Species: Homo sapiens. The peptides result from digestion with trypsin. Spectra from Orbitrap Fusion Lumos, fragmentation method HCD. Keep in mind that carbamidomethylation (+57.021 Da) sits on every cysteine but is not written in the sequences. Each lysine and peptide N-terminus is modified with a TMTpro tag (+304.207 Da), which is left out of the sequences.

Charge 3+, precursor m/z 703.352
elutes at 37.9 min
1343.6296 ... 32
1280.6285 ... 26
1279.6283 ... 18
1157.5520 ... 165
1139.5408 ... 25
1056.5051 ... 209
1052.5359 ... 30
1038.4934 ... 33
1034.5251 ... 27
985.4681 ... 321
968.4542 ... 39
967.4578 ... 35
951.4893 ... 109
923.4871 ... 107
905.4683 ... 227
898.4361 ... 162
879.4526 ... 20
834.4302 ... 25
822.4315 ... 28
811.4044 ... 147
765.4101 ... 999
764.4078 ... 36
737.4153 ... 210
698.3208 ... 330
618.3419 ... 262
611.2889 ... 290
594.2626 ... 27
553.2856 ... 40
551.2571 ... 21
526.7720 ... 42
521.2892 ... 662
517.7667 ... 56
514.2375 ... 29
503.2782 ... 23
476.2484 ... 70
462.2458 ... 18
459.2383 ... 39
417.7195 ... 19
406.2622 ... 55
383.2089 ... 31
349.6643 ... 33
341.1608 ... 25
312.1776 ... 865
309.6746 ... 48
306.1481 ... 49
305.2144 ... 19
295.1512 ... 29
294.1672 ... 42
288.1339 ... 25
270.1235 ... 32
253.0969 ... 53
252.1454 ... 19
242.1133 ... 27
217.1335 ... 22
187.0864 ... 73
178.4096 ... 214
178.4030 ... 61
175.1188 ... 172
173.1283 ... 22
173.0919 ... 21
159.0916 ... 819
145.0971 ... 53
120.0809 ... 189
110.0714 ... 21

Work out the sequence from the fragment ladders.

The precursor is at m/z 703.352, its charge is 3+, and its neutral mass is 2107.034 Da.

y series, C-terminal residue first, counted from water plus a proton (19.018):
y1 175.1188: +156.1010 = R
y2 312.1776: +137.0588 = H
y4 514.2375: +202.0599 = perhaps A + M, or D + S (order unknown)
y5 611.2889: +97.0514 = P
y6 698.3208: +87.0319 = S
y7 811.4044: +113.0836 = L/I
y8 898.4361: +87.0317 = S
y9 985.4681: +87.0320 = S
y10 1056.5051: +71.0370 = A
y11 1157.5520: +101.0469 = T
y12 1343.6296: +186.0776 = W
From: last y ion; to: whole peptide (MH+); difference: 764.41 = an unresolved gap

b series, reading in from the N-terminus, initial value a proton (1.007):
b1 406.2622: +405.2549 = T with the terminal +304.21
b2 521.2892: +115.0270 = D
b3 618.3419: +97.0527 = P
b4 765.4101: +147.0682 = F
b5 951.4893: +186.0792 = W
b6 1052.5359: +101.0466 = T

Sequence with mass gaps: TDPFWTASSLSP(202.0599 Da)HR. Each L may be isoleucine.

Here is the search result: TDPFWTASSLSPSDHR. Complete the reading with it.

202.0599 = SD (calculated 202.059)
Total: 2107.030 Da calculated, 2107.034 Da from the precursor.

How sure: 0.99
Annotation:
765.4101: b4
312.1776: y2
159.0916: Imm-W
521.2892: b2
698.3208: y6
985.4681: y9
611.2889: y5
618.3419: b3
737.4153: a4
1056.5051: y10
120.0809: Imm-F
175.1188: y1
1157.5520: y11
898.4361: y8
811.4044: y7
951.4893: b5
406.2622: b1
145.0971: int(TA-CO)
306.1481: y5^2+
294.1672: y2-H2O
967.4578: b15^2+
349.6643: y6^2+
1038.4934: y10-H2O
1343.6296: y12
270.1235: int(WT-H2O)
1052.5359: b6
295.1512: y2-NH3
514.2375: y4
1034.5251: b6-H2O
594.2626: y5-NH3
1280.6285: b9-H2O M+1
1139.5408: y11-H2O
288.1339: int(WT)
503.2782: b2-H2O
110.0714: Imm-H
173.0919: int(TA)
305.2144: whole tag
1279.6283: b9-H2O